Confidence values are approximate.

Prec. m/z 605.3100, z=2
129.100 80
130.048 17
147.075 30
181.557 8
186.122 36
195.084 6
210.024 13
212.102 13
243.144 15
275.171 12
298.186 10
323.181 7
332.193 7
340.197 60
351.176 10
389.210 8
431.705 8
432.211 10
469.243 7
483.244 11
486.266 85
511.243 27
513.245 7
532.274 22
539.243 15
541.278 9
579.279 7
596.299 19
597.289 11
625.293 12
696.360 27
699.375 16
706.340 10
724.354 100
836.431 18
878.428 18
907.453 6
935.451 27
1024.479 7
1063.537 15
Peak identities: 147.075 -> y1 | 275.171 -> y2 | 332.193 -> y3 | 389.210 -> y4 | 486.266 -> y5 | 699.375 -> y8 | 836.431 -> y9 | 186.122 -> b2 | 243.144 -> b3 | 511.243 -> b5 | 625.293 -> b7 | 724.354 -> b8 | 878.428 -> b10 | 935.451 -> b11 | 1063.537 -> b12 | 532.274 -> b12 2+ | 130.048 -> y1-NH3 | 469.243 -> y5-NH3 | 706.340 -> b8-H2O | 483.244 -> a5 | 597.289 -> a7 | 696.360 -> a8 | 907.453 -> a11 | 596.299 -> prec-H2O 2+ | 212.102 -> internal PGG | 340.197 -> internal PGGK | 351.176 -> internal HGGV
Leading candidate: GKGMHGGVPGGKQ
Est. probability: 0.99
PTMs: none
Elemental formula: C50H84N18O15S
Bond coverage: 10 of 12
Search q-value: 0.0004
From protein: Extracellular glycoprotein lacritin (LACRT, Q9GZZ8)
Species: Homo sapiens
Precursor neutral mass: 1208.605 Da
Order not fixed by the main ion series: G1-K2

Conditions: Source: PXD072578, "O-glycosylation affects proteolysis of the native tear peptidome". The sample is from Homo sapiens. Prep note: protease digestion skipped. Which instrument and fragmentation? Orbitrap Eclipse and HCD.